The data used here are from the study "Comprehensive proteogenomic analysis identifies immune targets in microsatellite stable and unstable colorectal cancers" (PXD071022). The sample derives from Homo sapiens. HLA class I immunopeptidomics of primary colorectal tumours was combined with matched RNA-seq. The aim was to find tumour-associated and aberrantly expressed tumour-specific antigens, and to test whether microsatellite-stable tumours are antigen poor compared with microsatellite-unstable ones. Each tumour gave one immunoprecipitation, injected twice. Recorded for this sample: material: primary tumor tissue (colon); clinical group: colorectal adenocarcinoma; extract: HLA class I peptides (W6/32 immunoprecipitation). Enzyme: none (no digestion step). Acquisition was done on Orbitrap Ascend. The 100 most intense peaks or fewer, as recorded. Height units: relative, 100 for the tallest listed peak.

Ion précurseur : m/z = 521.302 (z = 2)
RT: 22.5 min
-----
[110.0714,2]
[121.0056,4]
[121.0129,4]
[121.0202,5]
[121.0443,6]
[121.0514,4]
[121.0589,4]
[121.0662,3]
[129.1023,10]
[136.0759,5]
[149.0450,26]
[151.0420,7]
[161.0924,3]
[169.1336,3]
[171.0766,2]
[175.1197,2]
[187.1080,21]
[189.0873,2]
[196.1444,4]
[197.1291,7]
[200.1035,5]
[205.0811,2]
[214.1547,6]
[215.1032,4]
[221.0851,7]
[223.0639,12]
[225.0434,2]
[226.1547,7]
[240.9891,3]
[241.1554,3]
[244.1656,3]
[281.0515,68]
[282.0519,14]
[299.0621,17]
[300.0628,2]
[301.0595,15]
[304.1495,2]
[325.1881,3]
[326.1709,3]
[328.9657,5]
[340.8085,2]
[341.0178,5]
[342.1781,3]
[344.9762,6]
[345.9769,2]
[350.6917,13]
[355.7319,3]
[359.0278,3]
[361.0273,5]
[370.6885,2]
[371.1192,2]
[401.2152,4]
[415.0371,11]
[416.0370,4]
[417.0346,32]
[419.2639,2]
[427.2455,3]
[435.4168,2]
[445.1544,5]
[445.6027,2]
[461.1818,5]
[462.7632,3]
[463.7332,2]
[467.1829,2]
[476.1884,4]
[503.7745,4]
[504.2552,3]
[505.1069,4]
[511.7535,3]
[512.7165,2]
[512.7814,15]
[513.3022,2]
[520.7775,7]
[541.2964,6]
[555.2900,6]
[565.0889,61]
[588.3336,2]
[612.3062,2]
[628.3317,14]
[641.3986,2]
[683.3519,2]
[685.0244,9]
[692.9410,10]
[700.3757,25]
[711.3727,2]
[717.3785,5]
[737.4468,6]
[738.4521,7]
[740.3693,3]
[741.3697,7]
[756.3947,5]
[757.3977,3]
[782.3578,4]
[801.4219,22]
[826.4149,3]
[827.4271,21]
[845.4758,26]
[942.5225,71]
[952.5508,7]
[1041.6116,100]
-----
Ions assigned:
m/z 169.1336: a2
m/z 197.1291: b2
m/z 205.0811: y2
m/z 304.1495: y3
m/z 419.2639: b8++
m/z 462.7632: y9-H2O++
m/z 512.7814: p-NH3++
m/z 513.3022: y5-H2O
m/z 588.3336: y6
m/z 717.3785: y7
m/z 738.4521: b7
m/z 845.4758: y8
m/z 942.5225: y9
m/z 952.5508: b9
Interpretation: VPKEGKVVDA
ID confidence: confident, 99%
PTMs: none
Elemental formula: C46H80N12O15
Theoretical neutral mass: 1040.5866 Da
Matched intensity: 17%
Bonds covered: 7 of 9
Species: Homo sapiens